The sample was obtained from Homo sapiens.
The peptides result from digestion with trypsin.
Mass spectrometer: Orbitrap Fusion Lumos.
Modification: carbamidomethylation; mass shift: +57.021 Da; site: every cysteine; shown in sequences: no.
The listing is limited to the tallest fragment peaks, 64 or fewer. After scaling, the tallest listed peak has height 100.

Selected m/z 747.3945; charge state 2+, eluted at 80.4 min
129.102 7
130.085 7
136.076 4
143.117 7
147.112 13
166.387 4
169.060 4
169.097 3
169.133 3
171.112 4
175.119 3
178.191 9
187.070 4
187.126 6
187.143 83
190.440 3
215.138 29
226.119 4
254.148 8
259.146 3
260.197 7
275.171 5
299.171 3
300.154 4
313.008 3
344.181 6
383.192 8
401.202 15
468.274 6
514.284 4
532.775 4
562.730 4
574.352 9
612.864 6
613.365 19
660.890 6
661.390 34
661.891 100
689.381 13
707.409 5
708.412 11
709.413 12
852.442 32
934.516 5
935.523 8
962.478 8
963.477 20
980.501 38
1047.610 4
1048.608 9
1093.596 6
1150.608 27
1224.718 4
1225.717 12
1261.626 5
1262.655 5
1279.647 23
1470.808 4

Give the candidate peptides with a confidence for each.
TLEGIQYDNSILK
Confidence: firm, 99%

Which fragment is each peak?
y1 (147.112), y2 (260.197), y5 (574.352), y6 (689.381), y7 (852.442), y8 (980.501), y10 (1150.608), y11 (1279.647), b2 (215.138), b3 (344.181), b4 (401.202), b5 (514.284), y1-H2O (129.102), y1-NH3 (130.085), y8-NH3 (963.477), y11-H2O (1261.626), b4-H2O (383.192), a2 (187.143), int(GI-CO) (143.117), int(EG-H2O) (169.060), int(GI) (171.112), int(EG) (187.070), int(GIQ) (299.171), int(LEG) (300.154), imm(Y) (136.076)